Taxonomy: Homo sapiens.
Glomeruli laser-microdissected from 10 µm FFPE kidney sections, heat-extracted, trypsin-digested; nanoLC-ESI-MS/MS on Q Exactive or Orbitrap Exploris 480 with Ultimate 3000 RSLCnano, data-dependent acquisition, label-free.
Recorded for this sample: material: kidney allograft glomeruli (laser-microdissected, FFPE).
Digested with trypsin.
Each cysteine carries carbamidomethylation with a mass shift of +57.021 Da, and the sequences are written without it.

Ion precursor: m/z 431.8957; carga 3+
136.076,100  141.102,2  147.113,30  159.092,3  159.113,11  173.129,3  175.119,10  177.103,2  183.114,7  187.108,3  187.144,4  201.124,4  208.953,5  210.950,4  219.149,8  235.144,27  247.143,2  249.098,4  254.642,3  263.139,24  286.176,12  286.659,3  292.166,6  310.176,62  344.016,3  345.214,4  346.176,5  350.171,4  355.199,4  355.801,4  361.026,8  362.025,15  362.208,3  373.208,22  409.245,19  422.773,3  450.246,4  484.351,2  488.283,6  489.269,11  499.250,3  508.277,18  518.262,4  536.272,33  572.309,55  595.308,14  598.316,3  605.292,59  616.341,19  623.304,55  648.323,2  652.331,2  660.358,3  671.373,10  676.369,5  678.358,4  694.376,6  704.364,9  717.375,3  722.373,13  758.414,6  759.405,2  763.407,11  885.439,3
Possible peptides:
1) K(+14.02)E(+14.02)SYSVYVYK | 0.90
Modified residues: methylation on K1 and methylation on E2
Elemental formula: C62H92N12O18
Share of listed intensity explained: 76%
Backbone bonds with an ion: 8 of 9
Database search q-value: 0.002
Peaks accounted for: 136.076 is imm(Y); 147.113 is y1; 187.108 is b3^2+; 235.144 is internal VY-28; 263.139 is internal VY; 286.176 is b2; 286.659 is y4^2+; 292.166 is y2-18; 310.176 is y2; 345.214 is a3; 350.171 is internal YSV; 355.199 is b3-18; 362.208 is internal VYV; 373.208 is b3; 409.245 is y3; 508.277 is a4; 518.262 is b4-18; 536.272 is b4; 572.309 is y4; 595.308 is a5; 605.292 is b5-18; 623.304 is b5; 671.373 is y5; 694.376 is a6; 704.364 is b6-18; 722.373 is b6; 758.414 is y6; 885.439 is b7